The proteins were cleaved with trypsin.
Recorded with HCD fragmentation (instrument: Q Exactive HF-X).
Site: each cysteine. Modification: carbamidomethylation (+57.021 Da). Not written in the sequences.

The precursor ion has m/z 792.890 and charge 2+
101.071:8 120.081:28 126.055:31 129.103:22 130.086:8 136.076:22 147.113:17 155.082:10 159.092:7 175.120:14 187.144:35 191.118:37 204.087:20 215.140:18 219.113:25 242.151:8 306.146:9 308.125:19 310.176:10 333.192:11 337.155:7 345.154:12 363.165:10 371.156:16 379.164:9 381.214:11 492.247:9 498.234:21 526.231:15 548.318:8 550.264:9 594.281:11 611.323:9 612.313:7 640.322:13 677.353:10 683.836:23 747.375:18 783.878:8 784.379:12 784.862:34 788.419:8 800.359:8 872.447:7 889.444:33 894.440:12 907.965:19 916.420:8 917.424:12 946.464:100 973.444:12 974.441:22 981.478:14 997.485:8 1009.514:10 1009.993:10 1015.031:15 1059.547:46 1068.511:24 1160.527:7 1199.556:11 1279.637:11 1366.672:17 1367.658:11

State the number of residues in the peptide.
Residues: 14.

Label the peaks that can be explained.
y1 +K at 147.113, y2 +W at 333.192, y4 +SK at 548.318, y5 +E at 677.353, y7 +PD at 889.444, y8 +G at 946.464, y9 +L at 1059.547, y11 +GY at 1279.637, y11^2 at 640.322, y12 +S at 1366.672, y12^2 at 683.836, b2 +AF at 219.113, b3 +S at 306.146, b4 +G at 363.165, b5 +Y at 526.231, y1-H2O at 129.103, y1-NH3 at 130.086, b4-H2O at 345.154, a2 at 191.118, a5 at 498.234, parent-H2O^2 at 783.878, parent-NH3^2 at 784.379, int GP at 155.082, int SGY at 308.125, imm. F at 120.081, imm. Y at 136.076, imm. W at 159.092

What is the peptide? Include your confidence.
1) AFSGYLGPDESKWK	0.99

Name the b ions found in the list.
b2, b3, b4 and b5.

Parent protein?
S-formylglutathione hydrolase (Esd, Q9R0P3), residues 187 to 200.